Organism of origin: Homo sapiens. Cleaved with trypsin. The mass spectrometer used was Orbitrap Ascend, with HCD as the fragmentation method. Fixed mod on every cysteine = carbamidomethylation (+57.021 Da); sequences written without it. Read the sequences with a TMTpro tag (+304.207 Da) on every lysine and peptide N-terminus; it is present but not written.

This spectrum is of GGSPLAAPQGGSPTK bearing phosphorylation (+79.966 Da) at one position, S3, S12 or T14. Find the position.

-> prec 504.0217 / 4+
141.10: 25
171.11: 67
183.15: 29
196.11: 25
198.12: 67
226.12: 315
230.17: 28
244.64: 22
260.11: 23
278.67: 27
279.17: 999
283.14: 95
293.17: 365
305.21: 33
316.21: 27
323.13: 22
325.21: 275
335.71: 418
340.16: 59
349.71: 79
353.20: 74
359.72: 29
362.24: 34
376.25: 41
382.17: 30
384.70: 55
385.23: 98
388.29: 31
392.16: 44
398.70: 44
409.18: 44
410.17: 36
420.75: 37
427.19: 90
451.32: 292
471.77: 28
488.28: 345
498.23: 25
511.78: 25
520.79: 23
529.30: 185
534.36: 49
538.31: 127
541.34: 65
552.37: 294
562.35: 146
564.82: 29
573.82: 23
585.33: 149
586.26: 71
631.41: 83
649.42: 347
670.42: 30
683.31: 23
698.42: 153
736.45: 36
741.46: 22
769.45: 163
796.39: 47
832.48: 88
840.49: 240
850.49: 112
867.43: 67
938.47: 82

The position is S3, as in GGS[Phospho]PLAAPQGGSPTK. Fits S3, not S12: y8^2 at 538.31, y6 at 850.49 and b7 at 938.47. y3^2 at 325.21, y2 at 552.37 and y3 at 649.42 can be explained by S3 but not by T14.

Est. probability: 0.99
Fragment assignments: internal PQ-CO (198.12) | internal PQ (226.12) | internal PQG (283.14) | cleaved tag (305.21) | y3-H2O^2 (316.21) | y3^2 (325.21) | internal PQGG (340.16) | y4-H2O^2 (359.72) | b1 (362.24) | internal PQGGS (427.19) | y1 (451.32) | b3-H3PO4 (488.28) | y8-H2O^2 (529.30) | y2-H2O (534.36) | y8^2 (538.31) | y2 (552.37) | y9-H2O^2 (564.82) | y9^2 (573.82) | b4-H3PO4 (585.33) | b3 (586.26) | y3-H2O (631.41) | y3 (649.42) | b4 (683.31) | b5-H3PO4 (698.42) | y4 (736.45) | b6-H3PO4 (769.45) | b5 (796.39) | y6-H2O (832.48) | b7-H3PO4 (840.49) | y6 (850.49) | b6 (867.43) | b7 (938.47)